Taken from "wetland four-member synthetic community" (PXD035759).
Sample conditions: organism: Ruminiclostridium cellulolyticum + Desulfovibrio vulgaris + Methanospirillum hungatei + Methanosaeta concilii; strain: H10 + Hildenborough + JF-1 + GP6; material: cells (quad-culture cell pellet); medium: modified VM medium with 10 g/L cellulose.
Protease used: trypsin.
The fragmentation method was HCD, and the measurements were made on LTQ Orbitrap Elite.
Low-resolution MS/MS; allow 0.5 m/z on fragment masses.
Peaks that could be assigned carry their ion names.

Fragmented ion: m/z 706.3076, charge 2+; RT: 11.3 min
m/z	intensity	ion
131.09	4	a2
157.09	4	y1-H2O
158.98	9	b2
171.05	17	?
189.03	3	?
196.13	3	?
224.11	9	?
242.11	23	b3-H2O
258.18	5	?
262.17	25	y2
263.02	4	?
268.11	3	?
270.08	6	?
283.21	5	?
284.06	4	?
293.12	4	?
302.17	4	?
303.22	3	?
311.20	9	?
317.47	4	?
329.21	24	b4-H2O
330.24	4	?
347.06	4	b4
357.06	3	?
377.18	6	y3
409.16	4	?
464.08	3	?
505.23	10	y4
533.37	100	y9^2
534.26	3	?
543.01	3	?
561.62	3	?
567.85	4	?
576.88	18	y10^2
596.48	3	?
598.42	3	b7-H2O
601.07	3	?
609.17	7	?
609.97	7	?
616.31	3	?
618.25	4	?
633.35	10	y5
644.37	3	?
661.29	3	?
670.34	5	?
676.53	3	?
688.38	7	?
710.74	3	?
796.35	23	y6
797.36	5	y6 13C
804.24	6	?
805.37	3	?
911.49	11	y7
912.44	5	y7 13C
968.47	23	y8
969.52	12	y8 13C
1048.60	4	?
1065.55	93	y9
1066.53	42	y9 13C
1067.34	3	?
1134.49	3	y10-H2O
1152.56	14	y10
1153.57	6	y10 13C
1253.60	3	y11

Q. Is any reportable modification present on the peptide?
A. No, none.

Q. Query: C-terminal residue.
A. Arginine [R].

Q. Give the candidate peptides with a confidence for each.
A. ASTSPGDYQQDSR
Estimated probability: 99%
Close rivals: none in contention

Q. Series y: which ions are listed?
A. y2, y3, y4, y5, y6, y7, y8, y9, y10 and y11.

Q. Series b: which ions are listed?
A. b2 and b4.

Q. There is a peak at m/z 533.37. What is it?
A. At m/z 533.37 the ion is y9^2, which denotes the last 9 residues (PGDYQQDSR), charge 2+.